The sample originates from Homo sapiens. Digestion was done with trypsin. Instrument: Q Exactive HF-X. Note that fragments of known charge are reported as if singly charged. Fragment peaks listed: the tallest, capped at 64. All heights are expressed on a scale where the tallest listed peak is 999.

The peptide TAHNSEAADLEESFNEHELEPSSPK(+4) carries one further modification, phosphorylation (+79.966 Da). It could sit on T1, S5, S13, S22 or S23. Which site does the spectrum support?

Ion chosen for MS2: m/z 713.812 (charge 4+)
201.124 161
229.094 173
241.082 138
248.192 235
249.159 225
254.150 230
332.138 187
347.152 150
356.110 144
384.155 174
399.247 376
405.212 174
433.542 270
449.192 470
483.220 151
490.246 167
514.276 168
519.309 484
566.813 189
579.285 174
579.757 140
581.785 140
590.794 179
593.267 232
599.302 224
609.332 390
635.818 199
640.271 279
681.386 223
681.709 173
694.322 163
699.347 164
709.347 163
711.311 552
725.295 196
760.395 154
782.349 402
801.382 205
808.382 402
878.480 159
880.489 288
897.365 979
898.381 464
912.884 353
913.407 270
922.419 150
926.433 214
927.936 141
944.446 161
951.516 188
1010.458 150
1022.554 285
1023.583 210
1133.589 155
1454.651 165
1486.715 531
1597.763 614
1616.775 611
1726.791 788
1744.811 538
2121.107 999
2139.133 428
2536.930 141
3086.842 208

ion(s): b(9)++ at 449.192, b(7)+ at 711.311 and b(9)+ at 897.365 | fits: S13 | does not fit: S5. Ion evidence (y(9)++ at 514.276, y(5)+ at 519.309 and y(11)++ at 635.818) fits S13, not S22. S13, not S23, is consistent with y(9)++ at 514.276, y(5)+ at 519.309 and y(11)++ at 635.818. Assigned site S13: TAHNSEAADLEES(ph)FNEHELEPSSPK(+4).

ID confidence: very high, 99%
Ion assignments: 248.19 [y(2)+], 519.31 [y(5)+], 514.28 [y(9)++], 635.82 [y(11)++], 709.35 [y(12)++], 640.27 [b(6)+], 711.31 [b(7)+], 782.35 [b(8)+], 897.37 [b(9)+], 449.19 [b(9)++], 1010.46 [b(10)+], 1486.72 [y(13)-H3PO4+], 808.38 [y(14)-H3PO4++], 1744.81 [y(15)-H3PO4+], 912.88 [y(15)-H2O++], 347.15 [b(7)-H2O++]